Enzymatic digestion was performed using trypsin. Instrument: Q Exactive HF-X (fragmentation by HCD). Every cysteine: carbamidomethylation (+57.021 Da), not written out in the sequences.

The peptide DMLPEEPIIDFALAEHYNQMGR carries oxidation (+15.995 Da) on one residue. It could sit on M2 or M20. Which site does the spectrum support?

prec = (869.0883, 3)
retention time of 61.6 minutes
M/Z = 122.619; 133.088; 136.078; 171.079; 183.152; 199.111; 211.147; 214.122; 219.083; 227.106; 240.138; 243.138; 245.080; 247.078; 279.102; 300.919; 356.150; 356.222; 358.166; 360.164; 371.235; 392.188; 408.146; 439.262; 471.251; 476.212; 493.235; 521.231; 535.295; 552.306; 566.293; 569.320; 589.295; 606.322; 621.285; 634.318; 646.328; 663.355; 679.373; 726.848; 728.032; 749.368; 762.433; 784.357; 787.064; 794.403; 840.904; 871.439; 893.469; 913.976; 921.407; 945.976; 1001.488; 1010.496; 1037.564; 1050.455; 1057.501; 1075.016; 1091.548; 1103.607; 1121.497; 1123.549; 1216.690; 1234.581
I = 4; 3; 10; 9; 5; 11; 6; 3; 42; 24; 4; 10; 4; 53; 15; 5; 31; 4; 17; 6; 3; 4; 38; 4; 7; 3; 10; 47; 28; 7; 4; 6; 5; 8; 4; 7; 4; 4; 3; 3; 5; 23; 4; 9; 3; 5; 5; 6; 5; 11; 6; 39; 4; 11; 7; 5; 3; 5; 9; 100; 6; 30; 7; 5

Site = M20; peptide = DMLPEEPIIDFALAEHYNQM[+15.9949]GR. There is a fit between b2 at 247.078, y16++ at 945.976 and y19++ at 1123.549 and M20, and none between b2 at 247.078, y16++ at 945.976 and y19++ at 1123.549 and M2.

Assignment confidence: secure
Labelled peaks: 136.078: Imm-Y | 219.083: a2 | 247.078: b2 | 356.150: int PEE | 360.164: b3 | 439.262: int PIID | 566.293: int PEEPI | 621.285: y5 | 679.373: int PEEPII | 726.848: y12++ | 749.368: y19+++ | 784.357: y13++ | 787.064: y20+++ | 840.904: y14++ | 913.976: y16-CH4SO++ | 921.407: y7 | 945.976: y16++ | 1001.488: y17-H2O++ | 1010.496: y17++ | 1050.455: y8 | 1057.501: y9-CH4SO | 1075.016: y18++ | 1091.548: y19-CH4SO++ | 1121.497: y9 | 1123.549: y19++ | 1234.581: y10